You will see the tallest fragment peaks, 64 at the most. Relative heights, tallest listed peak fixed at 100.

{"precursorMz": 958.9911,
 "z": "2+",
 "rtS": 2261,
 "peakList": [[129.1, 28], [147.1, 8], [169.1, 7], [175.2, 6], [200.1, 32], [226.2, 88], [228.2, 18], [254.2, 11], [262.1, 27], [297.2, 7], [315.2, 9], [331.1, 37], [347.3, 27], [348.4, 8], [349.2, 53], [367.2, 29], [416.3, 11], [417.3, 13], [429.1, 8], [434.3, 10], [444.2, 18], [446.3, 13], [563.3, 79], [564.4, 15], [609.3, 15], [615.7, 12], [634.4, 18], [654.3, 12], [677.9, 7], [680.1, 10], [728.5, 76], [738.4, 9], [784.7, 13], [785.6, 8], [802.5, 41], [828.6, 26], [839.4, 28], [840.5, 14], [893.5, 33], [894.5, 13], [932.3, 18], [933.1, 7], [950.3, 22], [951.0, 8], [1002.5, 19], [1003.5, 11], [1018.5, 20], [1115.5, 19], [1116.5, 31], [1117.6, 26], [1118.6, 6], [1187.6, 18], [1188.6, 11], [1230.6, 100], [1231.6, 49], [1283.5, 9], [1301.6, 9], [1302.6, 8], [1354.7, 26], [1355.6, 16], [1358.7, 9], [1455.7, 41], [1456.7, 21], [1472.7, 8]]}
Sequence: FNSLPKPDSEPAAPVGYK
Confidence: 0.99
Molecular formula: C88H133N21O27; Precursor mass error: -0.2 ppm; Matched intensity: 63%; Bond coverage: 11 of 17; Protein: Pleckstrin homology domain-containing family G member 3 (Plekhg3, Q4VAC9); Location: 878-895; Species: Mus musculus; Order not fixed by the main ion series: F1-N2, P7-D8, S9-E10, P11-A12, P14-V15, G16-Y17
Fragment matches: y_12 at 1230.6, y_5 at 563.3, y_14++ at 728.5, b_3 at 349.2, y_12 isotope at 1231.6, y_14 at 1455.7, y_8 at 802.5, b_3-H2O at 331.1, y_11-NH3 at 1116.5, y_3 at 367.2, y_1-H2O at 129.1, b_2 at 262.1, y_16++ at 828.6, b_13 at 1354.7, y_11-NH3 isotope at 1117.6, precursor-H2O++ at 950.3, y_14 isotope at 1456.7, y_10 at 1018.5, b_10 at 1115.5, y_6 at 634.4, b_4-H2O at 444.2, b_13 isotope at 1355.6, y_5 isotope at 564.4, y_12++ at 615.7, a_4 at 434.3, y_13++ at 680.1, b_12 at 1283.5, y_13 at 1358.7, y_1 at 147.1, b_13++ at 677.9

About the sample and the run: Sample organism: Mus musculus. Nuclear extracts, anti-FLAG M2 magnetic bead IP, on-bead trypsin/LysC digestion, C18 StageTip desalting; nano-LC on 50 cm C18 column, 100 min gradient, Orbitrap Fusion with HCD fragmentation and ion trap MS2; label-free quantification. The sample: strain: TX1072 female embryonic stem cell line or derived clone; material: embryonic stem cell nuclear extract; extract: anti-FLAG immunoprecipitation, on-bead digest. Enzyme used for proteolysis: trypsin. MS/MS on Orbitrap Fusion, fragmentation by HCD. Fragment masses are of low resolution, good to about 0.5 m/z.